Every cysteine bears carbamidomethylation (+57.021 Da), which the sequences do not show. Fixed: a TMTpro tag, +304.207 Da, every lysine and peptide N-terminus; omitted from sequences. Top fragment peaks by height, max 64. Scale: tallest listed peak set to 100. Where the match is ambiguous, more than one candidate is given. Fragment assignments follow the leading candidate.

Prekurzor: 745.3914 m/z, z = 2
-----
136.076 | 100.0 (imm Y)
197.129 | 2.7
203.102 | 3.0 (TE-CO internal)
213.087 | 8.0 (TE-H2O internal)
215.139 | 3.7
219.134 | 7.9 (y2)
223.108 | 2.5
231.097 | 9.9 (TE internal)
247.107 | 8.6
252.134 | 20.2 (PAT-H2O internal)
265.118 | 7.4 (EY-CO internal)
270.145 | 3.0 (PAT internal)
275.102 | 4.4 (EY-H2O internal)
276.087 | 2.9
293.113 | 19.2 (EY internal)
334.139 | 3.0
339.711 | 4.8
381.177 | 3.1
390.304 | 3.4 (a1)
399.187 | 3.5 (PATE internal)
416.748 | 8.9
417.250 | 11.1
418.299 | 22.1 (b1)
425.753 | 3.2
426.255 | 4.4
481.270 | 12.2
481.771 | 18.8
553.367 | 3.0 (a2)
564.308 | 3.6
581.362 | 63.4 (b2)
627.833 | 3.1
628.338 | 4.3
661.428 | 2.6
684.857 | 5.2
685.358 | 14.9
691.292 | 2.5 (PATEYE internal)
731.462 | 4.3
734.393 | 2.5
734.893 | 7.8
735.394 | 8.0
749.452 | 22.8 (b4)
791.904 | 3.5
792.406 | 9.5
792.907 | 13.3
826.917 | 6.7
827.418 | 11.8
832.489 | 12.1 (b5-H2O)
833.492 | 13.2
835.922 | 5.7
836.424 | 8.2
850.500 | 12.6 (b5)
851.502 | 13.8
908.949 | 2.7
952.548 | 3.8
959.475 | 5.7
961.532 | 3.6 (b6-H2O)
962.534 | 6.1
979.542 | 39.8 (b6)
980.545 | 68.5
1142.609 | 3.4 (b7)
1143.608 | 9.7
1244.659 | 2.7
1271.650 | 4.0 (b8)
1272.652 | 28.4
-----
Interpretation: LYPATEYEIS 99%
Mods: only the fixed ones
Chemical formula: C63[13C]7H105N11[15N]2O22
Explained intensity: 51%
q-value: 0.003
Protein: Tenascin-R (Tnr, Q8BYI9)
Protein positions: 923-932
Residues whose order the peaks leave open: P3-A4, I9-S10

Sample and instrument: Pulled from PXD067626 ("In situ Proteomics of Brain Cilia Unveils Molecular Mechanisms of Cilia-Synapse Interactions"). Sample source (organism): Mus musculus. The sample: extract: streptavidin-enriched biotinylated proteins; fraction: fraction 3. Digestion was done with trypsin. Fragmentation was done with HCD.